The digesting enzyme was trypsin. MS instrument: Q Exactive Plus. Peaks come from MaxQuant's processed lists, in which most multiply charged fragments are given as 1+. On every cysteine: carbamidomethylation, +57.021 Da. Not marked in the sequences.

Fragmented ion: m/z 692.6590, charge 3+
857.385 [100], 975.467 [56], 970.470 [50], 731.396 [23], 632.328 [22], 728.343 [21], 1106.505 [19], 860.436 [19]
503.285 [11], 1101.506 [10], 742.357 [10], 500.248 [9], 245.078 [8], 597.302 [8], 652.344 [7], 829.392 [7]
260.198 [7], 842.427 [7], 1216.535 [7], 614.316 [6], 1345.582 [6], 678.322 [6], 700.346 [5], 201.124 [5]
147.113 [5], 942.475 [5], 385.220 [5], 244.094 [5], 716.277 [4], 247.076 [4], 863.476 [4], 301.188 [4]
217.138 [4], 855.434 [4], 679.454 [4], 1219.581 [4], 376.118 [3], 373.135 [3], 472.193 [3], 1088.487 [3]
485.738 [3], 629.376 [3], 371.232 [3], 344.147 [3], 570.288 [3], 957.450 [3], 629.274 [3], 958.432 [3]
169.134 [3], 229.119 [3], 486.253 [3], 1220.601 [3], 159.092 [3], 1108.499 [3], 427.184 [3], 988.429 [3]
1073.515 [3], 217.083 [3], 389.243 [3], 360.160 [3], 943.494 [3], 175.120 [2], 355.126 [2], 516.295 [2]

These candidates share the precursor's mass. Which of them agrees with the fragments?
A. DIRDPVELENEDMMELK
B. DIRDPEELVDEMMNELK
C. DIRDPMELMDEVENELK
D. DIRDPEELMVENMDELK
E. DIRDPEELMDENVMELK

(C)
Matched ions (b and y): 7 for A, 9 for B, 21 for C, 8 for D and 8 for E.

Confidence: firm, 99%
Marked peaks: 147.113 = y(1), 260.198 = y(2), 389.243 = y(3), 503.285 = y(4), 632.328 = y(5), 731.396 = y(6), 860.436 = y(7), 975.467 = y(8), 1106.505 = y(9), 1219.581 = y(10), 229.119 = b(2), 385.220 = b(3), 500.248 = b(4), 597.302 = b(5), 728.343 = b(6), 857.385 = b(7), 970.470 = b(8), 485.738 = b(8)^2, 1101.506 = b(9), 1216.535 = b(10), 1345.582 = b(11), 371.232 = y(3)-18, 486.253 = y(4)-17, 614.316 = y(5)-18, 842.427 = y(7)-18, 957.450 = y(8)-18, 958.432 = y(8)-17, 1088.487 = y(9)-18, 201.124 = a(2), 700.346 = a(6), 829.392 = a(7), 942.475 = a(8), 1073.515 = a(9), 217.083 = int. DE-28, 244.094 = int. EN, 245.078 = int. DE, 247.076 = int. MD, 344.147 = int. DEV, 355.126 = int. ENE-18, 360.160 = int. LMD, 373.135 = int. ENE, 376.118 = int. MDE